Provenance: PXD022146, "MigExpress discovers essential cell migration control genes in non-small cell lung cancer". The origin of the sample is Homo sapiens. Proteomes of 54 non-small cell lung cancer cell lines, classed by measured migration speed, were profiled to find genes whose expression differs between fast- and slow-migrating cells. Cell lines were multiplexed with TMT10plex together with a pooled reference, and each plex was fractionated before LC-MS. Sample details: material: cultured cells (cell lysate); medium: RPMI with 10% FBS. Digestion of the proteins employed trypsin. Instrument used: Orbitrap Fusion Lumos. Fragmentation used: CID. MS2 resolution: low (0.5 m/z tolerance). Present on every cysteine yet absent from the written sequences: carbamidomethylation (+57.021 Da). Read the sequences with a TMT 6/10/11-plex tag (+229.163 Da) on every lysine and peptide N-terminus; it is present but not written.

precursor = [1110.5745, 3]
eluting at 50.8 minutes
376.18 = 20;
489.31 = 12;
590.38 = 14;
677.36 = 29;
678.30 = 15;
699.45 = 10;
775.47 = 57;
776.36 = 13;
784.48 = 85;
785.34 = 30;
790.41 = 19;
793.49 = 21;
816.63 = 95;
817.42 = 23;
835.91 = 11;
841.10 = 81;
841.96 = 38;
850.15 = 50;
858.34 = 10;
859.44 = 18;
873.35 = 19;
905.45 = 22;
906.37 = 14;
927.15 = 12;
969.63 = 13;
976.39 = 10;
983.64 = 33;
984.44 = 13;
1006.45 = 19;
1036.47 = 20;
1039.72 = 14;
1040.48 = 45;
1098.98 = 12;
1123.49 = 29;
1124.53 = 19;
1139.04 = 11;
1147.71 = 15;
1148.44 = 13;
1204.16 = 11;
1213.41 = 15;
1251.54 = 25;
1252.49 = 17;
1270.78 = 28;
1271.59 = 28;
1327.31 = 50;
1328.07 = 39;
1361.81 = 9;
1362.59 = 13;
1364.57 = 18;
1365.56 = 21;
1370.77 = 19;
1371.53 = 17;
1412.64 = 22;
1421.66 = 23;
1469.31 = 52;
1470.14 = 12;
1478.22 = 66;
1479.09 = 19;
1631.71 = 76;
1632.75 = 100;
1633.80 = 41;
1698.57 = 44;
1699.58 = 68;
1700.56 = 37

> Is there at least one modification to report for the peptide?
No modifications to list.

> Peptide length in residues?
25 amino acid residues.

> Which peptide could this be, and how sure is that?
EGHLFYCTCSTLPGLLQSMDLSTLK (confident)

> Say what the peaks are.
* 376.18 = y1
* 489.31 = y2
* 590.38 = y3
* 677.36 = y4
* 678.30 = y4 iso1
* 699.45 = b9++
* 790.41 = y5
* 793.49 = b11++
* 816.63 = y13++
* 850.15 = b12++
* 873.35 = y14++
* 905.45 = y6
* 906.37 = y6 iso1
* 927.15 = b14++
* 976.39 = b6
* 983.64 = b15++
* 1036.47 = y7
* 1040.48 = b16++
* 1123.49 = y8
* 1124.53 = y8 iso1
* 1147.71 = b18++
* 1204.16 = b19-H2O++
* 1213.41 = b19++
* 1251.54 = y9
* 1252.49 = y9 iso1
* 1270.78 = b20++
* 1327.31 = b21++
* 1361.81 = b22-H2O++
* 1364.57 = y10
* 1370.77 = b22++
* 1421.66 = b23++
* 1631.71 = y13
* 1698.57 = b12